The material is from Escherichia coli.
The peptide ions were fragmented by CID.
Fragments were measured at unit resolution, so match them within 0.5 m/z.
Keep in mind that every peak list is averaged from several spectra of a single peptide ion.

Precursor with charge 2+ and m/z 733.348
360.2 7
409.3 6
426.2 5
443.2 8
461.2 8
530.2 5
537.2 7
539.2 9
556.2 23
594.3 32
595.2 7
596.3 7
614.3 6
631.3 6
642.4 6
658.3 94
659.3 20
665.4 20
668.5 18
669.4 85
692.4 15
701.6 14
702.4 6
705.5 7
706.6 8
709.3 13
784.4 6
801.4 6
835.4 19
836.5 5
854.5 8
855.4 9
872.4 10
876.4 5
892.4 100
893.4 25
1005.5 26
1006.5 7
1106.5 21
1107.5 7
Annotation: 360.2 (b3), 443.2 (b4-H2O), 461.2 (b4), 537.2 (y4), 556.2 (b5-H2O), 594.3 (y5), 595.2 (y5 M+1), 614.3 (b6-NH3), 631.3 (b6), 665.4 (y6), 784.4 (b8-NH3), 801.4 (b8), 835.4 (y8), 836.5 (y8 M+1), 854.5 (b9-H2O), 855.4 (b9-NH3), 872.4 (b9), 892.4 (y9), 893.4 (y9 M+1), 1005.5 (y10), 1006.5 (y10 M+1), 1106.5 (y11), 1107.5 (y11 M+1)
Candidate: NNMTIGIGAGQM(+15.99)SR (confidence 99%)
Mods: oxidation on M12 | Theoretical neutral mass: 1464.6813 Da | Share of listed intensity explained: 54% | Bond coverage: 7 of 13 | Protein match: Bifunctional purine biosynthesis protein PurH (purH, P15639) | Position in protein: 437-450 | Species: Escherichia coli